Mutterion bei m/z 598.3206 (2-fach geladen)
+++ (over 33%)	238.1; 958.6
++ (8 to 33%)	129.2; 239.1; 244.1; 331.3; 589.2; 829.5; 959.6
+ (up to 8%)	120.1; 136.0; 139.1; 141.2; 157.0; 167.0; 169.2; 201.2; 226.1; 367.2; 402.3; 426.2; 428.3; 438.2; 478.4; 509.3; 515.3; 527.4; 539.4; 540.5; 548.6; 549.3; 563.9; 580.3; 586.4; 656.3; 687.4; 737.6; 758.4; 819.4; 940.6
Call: S[+79.9663]AKATAALARR [confident, 99%]
Modifications: phosphorylation on S1; Calculated mass: 1194.6234 Da; Matched intensity: 19%; Cleavages seen: 6 of 10; Source protein: Uncharacterized protein C19orf47 (C19orf47, Q8N9M1); Position in protein: 179-189; Taxon: Homo sapiens; Observed mass: 1194.627 Da; Order not shown by the fragments: S1-K3, T5-A6
Matched peaks: 331.3 (y2+), 589.2 (precursor-H2O++), 829.5 (y8+), 758.4 (y7+), 940.6 (y9-NH3+), 402.3 (y3+), 367.2 (b3+), 586.4 (y5+), 438.2 (b4+), 515.3 (y4+), 157.0 (y1-H2O+), 141.2 (b2-H3PO4+)

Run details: Species sampled: Homo sapiens. Sample conditions: material: fresh frozen brain tissue; clinical group: normal brain. The mass spectrometer used for acquisition was Orbitrap Fusion Lumos. Fragment masses are of low resolution, good to about 0.5 m/z.